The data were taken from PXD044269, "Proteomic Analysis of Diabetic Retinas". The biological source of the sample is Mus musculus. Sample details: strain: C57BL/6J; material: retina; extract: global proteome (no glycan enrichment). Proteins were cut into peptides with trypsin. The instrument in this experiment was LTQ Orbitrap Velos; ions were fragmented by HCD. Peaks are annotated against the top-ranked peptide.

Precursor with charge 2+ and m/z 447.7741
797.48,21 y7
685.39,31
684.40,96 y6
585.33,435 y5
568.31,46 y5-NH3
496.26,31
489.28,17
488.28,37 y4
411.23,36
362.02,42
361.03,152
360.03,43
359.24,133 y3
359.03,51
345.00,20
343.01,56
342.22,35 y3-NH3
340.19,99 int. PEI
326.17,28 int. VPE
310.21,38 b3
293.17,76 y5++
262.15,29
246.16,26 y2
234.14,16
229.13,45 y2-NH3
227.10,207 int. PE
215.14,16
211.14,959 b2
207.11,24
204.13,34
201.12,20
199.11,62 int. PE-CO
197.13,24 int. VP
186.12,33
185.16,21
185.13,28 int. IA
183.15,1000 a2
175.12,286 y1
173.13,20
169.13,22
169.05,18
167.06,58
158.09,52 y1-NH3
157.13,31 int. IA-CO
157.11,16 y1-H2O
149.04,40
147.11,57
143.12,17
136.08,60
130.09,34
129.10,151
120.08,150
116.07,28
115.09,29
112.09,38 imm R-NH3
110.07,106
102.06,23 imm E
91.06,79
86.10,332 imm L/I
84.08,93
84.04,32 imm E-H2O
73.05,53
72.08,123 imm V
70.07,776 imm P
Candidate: PLVPEIAR - 0.99
Chemical formula: C41H71N11O11
Calculated mass: 893.5335 Da
Mass error: +0.2 ppm
Intensity explained: 75%
Cleavages seen: 7 of 7
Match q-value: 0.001
Precursor neutral mass: 893.534 Da
Residues the ladder does not order: none